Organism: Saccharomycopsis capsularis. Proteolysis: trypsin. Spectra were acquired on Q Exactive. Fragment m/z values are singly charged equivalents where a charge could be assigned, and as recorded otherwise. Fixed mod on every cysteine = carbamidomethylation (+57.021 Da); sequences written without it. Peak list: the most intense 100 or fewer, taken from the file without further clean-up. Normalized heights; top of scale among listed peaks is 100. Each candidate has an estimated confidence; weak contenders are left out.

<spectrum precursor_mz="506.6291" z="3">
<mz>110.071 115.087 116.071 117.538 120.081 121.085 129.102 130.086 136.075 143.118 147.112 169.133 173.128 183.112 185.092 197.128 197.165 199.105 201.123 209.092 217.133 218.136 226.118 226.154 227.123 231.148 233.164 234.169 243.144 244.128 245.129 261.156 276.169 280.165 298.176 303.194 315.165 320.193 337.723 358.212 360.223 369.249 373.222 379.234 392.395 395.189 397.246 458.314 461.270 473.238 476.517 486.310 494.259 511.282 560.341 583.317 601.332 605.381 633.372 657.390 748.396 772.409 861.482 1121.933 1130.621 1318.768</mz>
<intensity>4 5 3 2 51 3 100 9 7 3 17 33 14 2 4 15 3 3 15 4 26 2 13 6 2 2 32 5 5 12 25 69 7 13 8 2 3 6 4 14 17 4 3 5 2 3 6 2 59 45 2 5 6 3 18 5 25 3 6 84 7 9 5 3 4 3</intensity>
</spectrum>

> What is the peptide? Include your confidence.
LFKPFLDPVTVNK, 0.99

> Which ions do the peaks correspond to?
- 120.08: imm(F)
- 121.09: imm(F) isotope
- 129.10: y1-H2O
- 130.09: y1-NH3
- 147.11: y1
- 169.13: internal PV-CO
- 173.13: internal VT-CO
- 183.11: internal VT-H2O
- 197.13: internal PV
- 201.12: internal VT
- 217.13: internal PF-CO
- 218.14: internal PF-CO isotope
- 226.15: internal KP
- 233.16: a2
- 234.17: a2 isotope
- 243.14: b2-H2O
- 244.13: y2-NH3
- 245.13: internal PF
- 261.16: b2
- 276.17: internal FK
- 280.17: internal PVT-H2O
- 298.18: internal PVT
- 315.17: internal TVN
- 320.19: y6-H2O(2+)
- 358.21: internal PFL
- 360.22: y3
- 373.22: internal FKP
- 397.25: internal PVTV
- 458.31: a4
- 461.27: y4
- 473.24: internal PFLD
- 486.31: b4
- 511.28: internal PVTVN
- 560.34: y5
- 605.38: a5
- 633.37: b5
- 657.39: y6
- 772.41: y7
- 861.48: b7

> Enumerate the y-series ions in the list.
y1, y3, y4, y5, y6 and y7.